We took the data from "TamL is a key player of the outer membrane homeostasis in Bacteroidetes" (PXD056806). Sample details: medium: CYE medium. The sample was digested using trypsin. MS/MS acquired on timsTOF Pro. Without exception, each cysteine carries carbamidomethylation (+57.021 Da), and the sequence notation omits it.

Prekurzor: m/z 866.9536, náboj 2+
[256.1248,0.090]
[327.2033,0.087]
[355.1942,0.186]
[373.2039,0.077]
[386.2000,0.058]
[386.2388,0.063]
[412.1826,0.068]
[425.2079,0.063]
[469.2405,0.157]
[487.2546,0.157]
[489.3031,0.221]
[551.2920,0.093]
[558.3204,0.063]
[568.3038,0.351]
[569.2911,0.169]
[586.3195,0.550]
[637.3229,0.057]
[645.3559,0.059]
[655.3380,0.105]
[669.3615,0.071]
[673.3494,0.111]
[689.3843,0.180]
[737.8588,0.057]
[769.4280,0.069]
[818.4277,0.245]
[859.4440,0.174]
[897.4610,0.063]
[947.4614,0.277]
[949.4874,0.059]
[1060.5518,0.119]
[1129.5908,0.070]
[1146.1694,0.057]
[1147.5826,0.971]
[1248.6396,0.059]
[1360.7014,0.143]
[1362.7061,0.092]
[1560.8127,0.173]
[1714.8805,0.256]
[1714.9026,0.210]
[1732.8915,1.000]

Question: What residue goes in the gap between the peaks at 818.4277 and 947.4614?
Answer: They sit 129.0337 apart, and that matches glutamate (E) (residue mass 129.0426).

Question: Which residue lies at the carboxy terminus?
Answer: The residue is lysine (K).

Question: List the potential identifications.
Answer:
1) TATVNVSLEEEATQLK - 0.99

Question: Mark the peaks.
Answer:
  489.3031 y4
  689.3843 y6 +EA
  818.4277 y7 +E
  947.4614 y8 +E
  1060.5518 y9 +L
  1147.5826 y10 +S
  1360.7014 y12 +NV
  1560.8127 y14 +TV
  373.2039 b4
  487.2546 b5 +N
  586.3195 b6 +V
  673.3494 b7 +S
  1129.5908 y10-H2O
  256.1248 b3-H2O
  355.1942 b4-H2O
  469.2405 b5-H2O
  568.3038 b6-H2O
  569.2911 b6-NH3
  655.3380 b7-H2O
  897.4610 b9-H2O
  558.3204 a6
  645.3559 a7
  1732.8915 precursor

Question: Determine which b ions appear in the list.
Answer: b4, b5, b6 and b7.